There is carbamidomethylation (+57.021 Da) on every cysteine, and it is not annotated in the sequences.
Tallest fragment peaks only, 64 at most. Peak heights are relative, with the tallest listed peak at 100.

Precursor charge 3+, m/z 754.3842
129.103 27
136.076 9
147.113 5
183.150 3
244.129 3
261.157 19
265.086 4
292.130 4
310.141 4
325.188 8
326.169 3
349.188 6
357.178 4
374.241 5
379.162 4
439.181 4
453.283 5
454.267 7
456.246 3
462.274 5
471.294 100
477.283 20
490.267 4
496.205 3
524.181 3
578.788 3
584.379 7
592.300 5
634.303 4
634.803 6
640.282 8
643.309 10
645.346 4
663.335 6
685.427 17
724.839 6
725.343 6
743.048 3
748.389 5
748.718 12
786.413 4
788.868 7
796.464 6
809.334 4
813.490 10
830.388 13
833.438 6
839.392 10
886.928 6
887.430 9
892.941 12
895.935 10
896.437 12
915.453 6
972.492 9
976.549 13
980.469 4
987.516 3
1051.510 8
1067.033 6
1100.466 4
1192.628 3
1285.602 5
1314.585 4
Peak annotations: 147.113 = y1 | 261.157 = y2 | 374.241 = y3 | 471.294 = y4 | 584.379 = y5 | 685.427 = y6 | 813.490 = y7 | 976.549 = y8 | 1192.628 = y10 | 645.346 = y11++ | 892.941 = y16++ | 1067.033 = y19++ | 349.188 = b3 | 477.283 = b4 | 786.413 = b7 | 915.453 = b8 | 578.788 = b11++ | 1285.602 = b12 | 643.309 = b12++ | 724.839 = b13++ | 788.868 = b14++ | 839.392 = b15++ | 895.935 = b16++ | 129.103 = y1-H2O | 244.129 = y2-NH3 | 453.283 = y4-H2O | 454.267 = y4-NH3 | 796.464 = y7-NH3 | 634.303 = b12-H2O++ | 830.388 = b15-H2O++ | 886.928 = b16-H2O++ | 887.430 = b16-NH3++ | 748.389 = precursor-H2O+++ | 748.718 = precursor-NH3+++ | 292.130 = internal YQ | 310.141 = internal PPD | 325.188 = internal PLN | 439.181 = internal PPDE | 496.205 = internal PPDEG | 136.076 = immonium Y | 725.343 = b13++ 13C | 896.437 = b16++ 13C
Best match: KGYKPPDEGPSEYQTIPLNK - 0.99
Share of listed intensity explained: 81%; Bonds covered: 16 of 19

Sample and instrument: Source species: Homo sapiens. Which fragmentation method? HCD.